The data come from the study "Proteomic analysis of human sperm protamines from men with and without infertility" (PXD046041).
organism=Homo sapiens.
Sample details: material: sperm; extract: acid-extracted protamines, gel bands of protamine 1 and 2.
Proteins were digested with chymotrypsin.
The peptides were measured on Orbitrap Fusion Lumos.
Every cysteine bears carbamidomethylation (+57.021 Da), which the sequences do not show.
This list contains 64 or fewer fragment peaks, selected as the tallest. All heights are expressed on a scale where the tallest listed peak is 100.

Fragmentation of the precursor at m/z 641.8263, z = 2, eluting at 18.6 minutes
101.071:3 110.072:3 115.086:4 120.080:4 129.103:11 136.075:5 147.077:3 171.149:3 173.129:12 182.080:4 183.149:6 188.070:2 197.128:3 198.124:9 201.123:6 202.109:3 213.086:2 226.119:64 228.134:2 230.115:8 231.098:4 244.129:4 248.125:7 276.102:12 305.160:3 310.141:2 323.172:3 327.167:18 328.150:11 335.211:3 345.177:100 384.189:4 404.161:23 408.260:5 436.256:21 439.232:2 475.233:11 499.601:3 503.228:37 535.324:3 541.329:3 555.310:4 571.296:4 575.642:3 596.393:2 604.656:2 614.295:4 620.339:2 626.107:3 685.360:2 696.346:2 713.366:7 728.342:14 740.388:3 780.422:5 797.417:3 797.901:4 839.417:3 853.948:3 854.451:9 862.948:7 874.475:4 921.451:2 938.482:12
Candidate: M[Oxidation]QQVPQPIPQT
Posterior probability: 0.99
Alternatives: none close
Formula: C55H91N15O18S | Share of listed intensity explained: 70% | Bonds covered: 6 of 10 | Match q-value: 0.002 | Species: Homo sapiens | Cleavage: one end was not made by the enzyme | Order taken from the database: M1-Q2, P5-Q6, P7-I8, Q10-T11
Fragment ions:
mz,ion
101.071,imm(Q)
197.128,int. VP
198.124,int. PQ-CO
226.119,int. PQ
228.134,int. QV
230.115,y2-H2O
231.098,y2-NH3
248.125,y2
276.102,b2
323.172,int. PQP
327.167,y3-H2O
328.150,y3-NH3
345.177,y3
404.161,b3
436.256,int. PQPI
439.232,b4-CH4SO
475.233,a4
503.228,b4
555.310,y5
728.342,b6
780.422,y7
874.475,b8-CH4SO
921.451,b8-NH3
938.482,b8